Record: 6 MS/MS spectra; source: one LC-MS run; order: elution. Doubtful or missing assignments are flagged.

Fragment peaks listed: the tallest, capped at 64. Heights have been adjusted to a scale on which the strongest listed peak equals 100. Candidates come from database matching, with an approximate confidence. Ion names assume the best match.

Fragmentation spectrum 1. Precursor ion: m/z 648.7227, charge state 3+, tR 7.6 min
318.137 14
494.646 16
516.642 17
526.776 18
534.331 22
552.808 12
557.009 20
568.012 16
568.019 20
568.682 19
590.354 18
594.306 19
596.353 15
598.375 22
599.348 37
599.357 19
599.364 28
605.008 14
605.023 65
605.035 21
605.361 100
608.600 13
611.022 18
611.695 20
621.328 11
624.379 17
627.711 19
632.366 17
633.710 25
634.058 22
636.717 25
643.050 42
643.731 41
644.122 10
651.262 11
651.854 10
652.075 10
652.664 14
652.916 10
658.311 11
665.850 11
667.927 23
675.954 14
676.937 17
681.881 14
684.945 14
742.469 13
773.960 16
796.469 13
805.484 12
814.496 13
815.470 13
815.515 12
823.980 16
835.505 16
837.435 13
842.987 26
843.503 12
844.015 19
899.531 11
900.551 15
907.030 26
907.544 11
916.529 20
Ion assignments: none
Possible sequences: none found

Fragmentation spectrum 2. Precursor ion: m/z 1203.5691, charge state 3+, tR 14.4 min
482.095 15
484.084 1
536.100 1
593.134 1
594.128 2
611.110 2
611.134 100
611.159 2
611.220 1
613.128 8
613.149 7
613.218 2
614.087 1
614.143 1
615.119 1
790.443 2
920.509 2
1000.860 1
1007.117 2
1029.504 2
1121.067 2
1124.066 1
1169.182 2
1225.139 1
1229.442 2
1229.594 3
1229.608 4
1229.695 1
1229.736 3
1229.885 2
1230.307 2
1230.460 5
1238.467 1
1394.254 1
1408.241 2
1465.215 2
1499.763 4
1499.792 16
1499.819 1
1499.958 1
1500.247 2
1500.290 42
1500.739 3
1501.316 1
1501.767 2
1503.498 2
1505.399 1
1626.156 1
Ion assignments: none
Possible sequences: unassigned

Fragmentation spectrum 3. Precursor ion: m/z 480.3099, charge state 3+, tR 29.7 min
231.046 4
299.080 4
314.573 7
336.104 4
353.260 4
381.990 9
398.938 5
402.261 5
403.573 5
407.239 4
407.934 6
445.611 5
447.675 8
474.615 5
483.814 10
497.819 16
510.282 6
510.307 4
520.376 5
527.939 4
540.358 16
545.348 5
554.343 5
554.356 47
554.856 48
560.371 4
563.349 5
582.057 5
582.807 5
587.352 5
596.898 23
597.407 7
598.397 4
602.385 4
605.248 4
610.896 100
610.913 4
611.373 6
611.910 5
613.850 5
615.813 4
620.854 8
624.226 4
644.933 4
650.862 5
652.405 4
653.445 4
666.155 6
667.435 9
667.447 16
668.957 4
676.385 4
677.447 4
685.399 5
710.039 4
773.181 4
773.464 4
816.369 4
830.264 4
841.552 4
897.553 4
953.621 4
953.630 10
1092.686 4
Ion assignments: 610.896 (b11++) | 554.856 (b10++ iso1) | 554.356 (b10++) | 953.630 (y9+) | 667.435 (b12++) | 545.348 (b10-H2O++) | 602.385 (b11-NH3++) | 953.621 (b8+)
Possible sequences:
1. KSRNKLILPGLIS (80%)

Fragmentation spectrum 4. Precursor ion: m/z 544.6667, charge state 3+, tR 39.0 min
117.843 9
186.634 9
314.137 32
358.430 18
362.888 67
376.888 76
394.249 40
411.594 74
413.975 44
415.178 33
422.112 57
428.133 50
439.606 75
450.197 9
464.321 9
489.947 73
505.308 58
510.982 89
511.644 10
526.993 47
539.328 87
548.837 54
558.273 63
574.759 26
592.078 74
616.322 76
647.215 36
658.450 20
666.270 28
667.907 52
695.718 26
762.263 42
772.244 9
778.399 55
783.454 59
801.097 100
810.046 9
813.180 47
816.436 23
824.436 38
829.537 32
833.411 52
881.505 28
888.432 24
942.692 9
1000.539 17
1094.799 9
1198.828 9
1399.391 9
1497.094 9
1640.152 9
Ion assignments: none
Possible sequences: no peptide assigned

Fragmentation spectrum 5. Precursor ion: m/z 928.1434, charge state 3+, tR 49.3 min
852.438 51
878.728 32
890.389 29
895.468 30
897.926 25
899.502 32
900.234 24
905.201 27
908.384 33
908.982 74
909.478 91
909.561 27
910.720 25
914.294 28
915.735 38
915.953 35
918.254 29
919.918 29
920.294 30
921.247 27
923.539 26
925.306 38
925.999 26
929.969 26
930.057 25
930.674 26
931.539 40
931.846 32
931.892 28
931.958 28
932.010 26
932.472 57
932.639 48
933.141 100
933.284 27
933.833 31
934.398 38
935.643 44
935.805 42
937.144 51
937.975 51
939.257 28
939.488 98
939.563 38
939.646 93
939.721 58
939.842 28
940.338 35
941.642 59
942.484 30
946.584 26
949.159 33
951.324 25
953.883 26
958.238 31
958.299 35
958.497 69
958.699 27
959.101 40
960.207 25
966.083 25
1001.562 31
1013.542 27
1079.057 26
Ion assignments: none
Possible sequences: none found

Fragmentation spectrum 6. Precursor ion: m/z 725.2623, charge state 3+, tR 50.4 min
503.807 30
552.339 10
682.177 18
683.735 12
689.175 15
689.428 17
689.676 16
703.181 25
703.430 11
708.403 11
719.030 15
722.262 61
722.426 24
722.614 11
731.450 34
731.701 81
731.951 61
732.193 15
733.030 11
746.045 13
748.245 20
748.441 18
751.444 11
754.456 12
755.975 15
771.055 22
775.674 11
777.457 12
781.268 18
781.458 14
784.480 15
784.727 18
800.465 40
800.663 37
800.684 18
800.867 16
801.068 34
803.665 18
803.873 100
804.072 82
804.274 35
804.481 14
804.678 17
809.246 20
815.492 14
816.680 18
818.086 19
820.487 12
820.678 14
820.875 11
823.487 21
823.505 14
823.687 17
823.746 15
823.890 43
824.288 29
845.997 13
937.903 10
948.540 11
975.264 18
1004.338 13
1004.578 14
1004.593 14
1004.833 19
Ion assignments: none
Possible sequences: unknown

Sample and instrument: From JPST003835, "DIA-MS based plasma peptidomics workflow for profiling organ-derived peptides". The origin of the sample is Mus musculus. Conditions of this sample: material: liver; extract: endogenous peptide extract. The peptides under study were measured in the absence of a protease digestion step. Data were collected on timsTOF HT.